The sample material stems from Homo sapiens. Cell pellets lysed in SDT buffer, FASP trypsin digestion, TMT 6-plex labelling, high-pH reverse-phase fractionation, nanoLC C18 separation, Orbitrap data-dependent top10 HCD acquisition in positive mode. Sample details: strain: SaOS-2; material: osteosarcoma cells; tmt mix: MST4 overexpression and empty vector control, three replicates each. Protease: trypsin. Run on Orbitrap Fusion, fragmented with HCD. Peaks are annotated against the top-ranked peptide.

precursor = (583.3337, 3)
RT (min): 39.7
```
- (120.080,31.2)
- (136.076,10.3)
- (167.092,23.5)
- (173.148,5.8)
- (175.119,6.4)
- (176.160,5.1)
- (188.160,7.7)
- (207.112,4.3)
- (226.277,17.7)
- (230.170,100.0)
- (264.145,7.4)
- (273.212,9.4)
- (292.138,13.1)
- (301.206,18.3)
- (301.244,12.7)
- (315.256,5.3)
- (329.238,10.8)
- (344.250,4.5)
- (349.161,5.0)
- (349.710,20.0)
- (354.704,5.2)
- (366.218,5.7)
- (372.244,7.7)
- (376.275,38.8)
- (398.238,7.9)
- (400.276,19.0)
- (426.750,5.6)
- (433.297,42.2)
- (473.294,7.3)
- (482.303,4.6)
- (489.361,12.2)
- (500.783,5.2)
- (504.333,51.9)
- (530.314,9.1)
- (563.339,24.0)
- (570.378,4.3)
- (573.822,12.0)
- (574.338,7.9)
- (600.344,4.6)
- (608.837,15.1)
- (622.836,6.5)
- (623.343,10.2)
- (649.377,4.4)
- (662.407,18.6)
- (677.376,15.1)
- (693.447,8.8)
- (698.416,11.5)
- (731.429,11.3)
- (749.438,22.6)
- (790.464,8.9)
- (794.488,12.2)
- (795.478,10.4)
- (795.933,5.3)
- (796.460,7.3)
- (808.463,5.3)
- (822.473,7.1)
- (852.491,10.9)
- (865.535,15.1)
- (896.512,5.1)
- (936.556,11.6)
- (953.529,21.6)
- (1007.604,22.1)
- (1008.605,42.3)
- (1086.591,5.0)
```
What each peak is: [(376.275, "y1 +K(tmt)"), (433.297, "y2 +G"), (504.333, "y3 +A"), (698.416, "y4 +H(cam)"), (349.710, "y4++"), (398.238, "y5++ +P"), (852.491, "y6 +G"), (426.750, "y6++"), (1086.591, "y8 +SF"), (329.238, "b1 +(tmt)-V"), (400.276, "b2 +A"), (563.339, "b3 +Y"), (662.407, "b4 +V"), (749.438, "b5 +S"), (896.512, "b6 +F"), (953.529, "b7 +G"), (622.836, "b9++ +PH(cam)"), (731.429, "b5-H2O"), (301.244, "a1"), (264.145, "internal PH(cam)-CO"), (292.138, "internal PH(cam)"), (349.161, "internal GPH(cam)"), (120.080, "Imm-F"), (136.076, "Imm-Y"), (230.170, "cleaved tag")]
Interpretation: (tmt)-VAYVSFGPH(cam)AGK(tmt) (0.90)
Mods: a TMT 6/10/11-plex tag on the N-terminus, carbamidomethylation on H9 and a TMT 6/10/11-plex tag on K12; Theoretical neutral mass: 1746.9823 Da; Error: -1.7 ppm; Share of listed intensity explained: 56%; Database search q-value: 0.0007; Species: Homo sapiens; Residues the ladder does not order: none